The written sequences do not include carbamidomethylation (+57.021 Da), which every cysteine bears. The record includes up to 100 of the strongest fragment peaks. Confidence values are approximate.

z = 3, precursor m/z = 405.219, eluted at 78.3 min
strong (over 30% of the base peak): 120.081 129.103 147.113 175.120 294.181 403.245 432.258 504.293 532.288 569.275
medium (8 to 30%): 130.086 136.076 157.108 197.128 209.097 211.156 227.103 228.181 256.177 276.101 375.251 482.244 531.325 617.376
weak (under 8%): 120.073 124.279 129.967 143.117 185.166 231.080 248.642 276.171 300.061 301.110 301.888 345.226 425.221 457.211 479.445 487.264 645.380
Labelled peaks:
- F immonium, 120.081
- y1-H2O, 129.103
- y1-NH3, 130.086
- y1, 147.113
- a2, 228.181
- b2, 256.177
- internal SGM, 276.101
- y2-H2O, 276.171
- y2, 294.181
- a3, 375.251
- b3, 403.245
- y3, 425.221
- y4, 482.244
- a4, 504.293
- b4, 532.288
- y5, 569.275
Putative IDs:
  RVFELSGMFK (firm)
Molecular formula: C56H88N14O14S
Calculated mass: 1212.6325 Da
Bond coverage: 8 of 9
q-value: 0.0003
Neutral mass: 1212.635 Da

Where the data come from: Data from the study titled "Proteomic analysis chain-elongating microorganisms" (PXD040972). Sample details: organism: Clostridium kluyveri-dominated enrichment culture; material: cell pellet; medium: mineral medium. The protein sample was treated with trypsin for digestion. Acquired on Q Exactive with HCD.